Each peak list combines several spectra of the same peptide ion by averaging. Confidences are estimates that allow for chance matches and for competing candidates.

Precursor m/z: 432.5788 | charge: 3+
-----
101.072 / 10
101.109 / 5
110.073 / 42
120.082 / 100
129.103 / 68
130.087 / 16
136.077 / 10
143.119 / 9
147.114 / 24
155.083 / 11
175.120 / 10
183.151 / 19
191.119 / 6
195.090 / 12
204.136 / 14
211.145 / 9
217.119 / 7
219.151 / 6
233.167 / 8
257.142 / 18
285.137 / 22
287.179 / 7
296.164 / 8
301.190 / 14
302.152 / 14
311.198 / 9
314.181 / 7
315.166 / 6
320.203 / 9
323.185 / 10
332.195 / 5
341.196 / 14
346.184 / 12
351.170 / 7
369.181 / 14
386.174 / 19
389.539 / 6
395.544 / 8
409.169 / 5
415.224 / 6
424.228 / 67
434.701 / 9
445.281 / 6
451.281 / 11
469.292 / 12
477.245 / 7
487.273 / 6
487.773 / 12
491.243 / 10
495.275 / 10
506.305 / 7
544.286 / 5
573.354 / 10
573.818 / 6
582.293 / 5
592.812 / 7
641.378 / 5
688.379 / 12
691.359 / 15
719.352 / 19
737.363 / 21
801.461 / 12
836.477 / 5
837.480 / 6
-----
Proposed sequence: HFPILDGNVKR
Confidence: almost certain, 99%
Other possibilities: -
Formula: C59H94N18O15
Share of listed intensity explained: 31%
Backbone bonds with an ion: 5 of 10
Protein: Adenine DNA glycosylase (mutY, P17802)
Position in protein: 133-143
Organism: Escherichia coli
Assignments: Imm-K = 101.109 | Imm-H = 110.073 | Imm-F = 120.082 | y1 = 175.120 | a2 = 257.142 | b2 = 285.137 | y5++ = 287.179 | int(DGNV) = 386.174 | b4 = 495.275 | y9++ = 506.305 | y5 = 573.354 | y6 = 688.379 | y7 = 801.461

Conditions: The sample under study is from Escherichia coli. Note that fragmentation was by HCD.